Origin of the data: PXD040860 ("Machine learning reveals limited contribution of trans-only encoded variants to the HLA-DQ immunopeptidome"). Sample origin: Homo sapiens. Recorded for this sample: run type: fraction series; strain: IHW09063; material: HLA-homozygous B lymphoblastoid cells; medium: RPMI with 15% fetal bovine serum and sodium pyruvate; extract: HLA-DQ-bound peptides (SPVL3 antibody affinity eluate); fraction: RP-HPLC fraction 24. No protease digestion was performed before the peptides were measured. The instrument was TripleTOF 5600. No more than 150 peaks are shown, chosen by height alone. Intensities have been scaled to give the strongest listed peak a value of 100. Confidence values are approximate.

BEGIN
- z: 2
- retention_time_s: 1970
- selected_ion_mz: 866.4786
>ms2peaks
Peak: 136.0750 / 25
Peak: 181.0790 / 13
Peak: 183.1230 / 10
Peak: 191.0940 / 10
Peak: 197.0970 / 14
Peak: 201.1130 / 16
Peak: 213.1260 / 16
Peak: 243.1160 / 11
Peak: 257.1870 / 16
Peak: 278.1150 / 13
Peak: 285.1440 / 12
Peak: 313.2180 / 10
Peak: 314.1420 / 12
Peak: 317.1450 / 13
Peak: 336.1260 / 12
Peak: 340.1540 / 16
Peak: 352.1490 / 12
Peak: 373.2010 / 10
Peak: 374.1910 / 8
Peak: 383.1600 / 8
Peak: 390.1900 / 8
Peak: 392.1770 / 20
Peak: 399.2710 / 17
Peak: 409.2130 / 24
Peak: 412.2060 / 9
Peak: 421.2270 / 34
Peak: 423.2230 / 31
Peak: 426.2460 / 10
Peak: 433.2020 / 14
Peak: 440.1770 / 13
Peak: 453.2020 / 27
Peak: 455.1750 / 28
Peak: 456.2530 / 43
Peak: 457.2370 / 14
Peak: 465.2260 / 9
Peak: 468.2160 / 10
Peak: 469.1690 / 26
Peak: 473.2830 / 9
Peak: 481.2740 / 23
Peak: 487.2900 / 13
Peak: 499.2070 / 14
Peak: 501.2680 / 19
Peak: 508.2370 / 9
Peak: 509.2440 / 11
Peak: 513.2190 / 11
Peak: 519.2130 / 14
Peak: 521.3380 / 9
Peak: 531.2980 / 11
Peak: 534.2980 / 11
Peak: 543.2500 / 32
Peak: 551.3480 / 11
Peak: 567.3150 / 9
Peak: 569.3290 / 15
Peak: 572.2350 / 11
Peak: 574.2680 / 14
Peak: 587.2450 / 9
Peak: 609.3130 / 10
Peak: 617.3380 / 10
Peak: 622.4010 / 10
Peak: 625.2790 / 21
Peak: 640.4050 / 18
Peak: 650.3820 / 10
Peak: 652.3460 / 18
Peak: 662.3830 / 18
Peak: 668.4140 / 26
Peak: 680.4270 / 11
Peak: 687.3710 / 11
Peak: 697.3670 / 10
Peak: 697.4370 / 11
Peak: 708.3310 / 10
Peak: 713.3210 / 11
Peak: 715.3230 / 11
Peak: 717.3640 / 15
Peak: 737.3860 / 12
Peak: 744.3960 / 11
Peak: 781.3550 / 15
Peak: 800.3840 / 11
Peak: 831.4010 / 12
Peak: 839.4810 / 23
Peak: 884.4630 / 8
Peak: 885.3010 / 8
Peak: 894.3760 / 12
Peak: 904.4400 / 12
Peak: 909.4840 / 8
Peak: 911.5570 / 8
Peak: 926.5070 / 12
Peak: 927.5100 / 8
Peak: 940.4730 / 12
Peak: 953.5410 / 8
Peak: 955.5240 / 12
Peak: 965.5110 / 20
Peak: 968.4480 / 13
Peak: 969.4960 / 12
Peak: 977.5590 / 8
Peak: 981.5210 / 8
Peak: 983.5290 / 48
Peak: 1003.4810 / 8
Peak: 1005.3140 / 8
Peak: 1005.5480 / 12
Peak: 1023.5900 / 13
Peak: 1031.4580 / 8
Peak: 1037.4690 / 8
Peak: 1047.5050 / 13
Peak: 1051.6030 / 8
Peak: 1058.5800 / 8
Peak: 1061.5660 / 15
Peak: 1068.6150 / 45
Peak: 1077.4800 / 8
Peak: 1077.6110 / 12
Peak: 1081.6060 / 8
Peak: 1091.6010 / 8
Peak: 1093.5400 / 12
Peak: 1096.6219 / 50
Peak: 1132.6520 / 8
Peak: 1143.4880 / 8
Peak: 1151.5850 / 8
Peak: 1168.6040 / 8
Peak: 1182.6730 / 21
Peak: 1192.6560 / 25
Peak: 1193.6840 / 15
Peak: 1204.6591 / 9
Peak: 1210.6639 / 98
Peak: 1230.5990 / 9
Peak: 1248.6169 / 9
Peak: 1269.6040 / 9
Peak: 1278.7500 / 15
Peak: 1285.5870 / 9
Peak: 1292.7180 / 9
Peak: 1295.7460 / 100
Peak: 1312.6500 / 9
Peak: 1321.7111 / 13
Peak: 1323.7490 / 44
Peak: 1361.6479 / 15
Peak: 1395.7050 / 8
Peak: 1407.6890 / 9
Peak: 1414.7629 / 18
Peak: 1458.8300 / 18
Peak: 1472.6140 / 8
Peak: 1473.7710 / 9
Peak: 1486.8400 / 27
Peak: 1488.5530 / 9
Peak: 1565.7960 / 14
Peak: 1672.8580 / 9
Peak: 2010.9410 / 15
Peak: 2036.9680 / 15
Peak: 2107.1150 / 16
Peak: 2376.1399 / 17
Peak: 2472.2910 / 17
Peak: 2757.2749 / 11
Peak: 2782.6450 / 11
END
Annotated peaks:
immonium Y	136.0750
y3-NH3	392.1770
y3	409.2130
b4	456.2530
b5-H2O	551.3480
b5	569.3290
b13^2	662.3830
b6	668.4140
b8	839.4810
b9-NH3	909.4840
b9	926.5070
b9 iso1	927.5100
b10-H2O	965.5110
b10	983.5290
y10-NH3	1047.5050
a11	1068.6150
b11	1096.6219
a12	1182.6730
b12-H2O	1192.6560
b12	1210.6639
a13	1295.7460
b13	1323.7490
y13-H2O	1414.7629
a14	1458.8300
b14	1486.8400
Rank 1: EVARIVGNSGLNIYNL [99%]
Mass error: +6.4 ppm; Bond coverage: 10 of 15; Protein: Lysosomal protective protein (CTSA, P10619); Order not shown by the fragments: E1-R4, G7-N8, N15-L16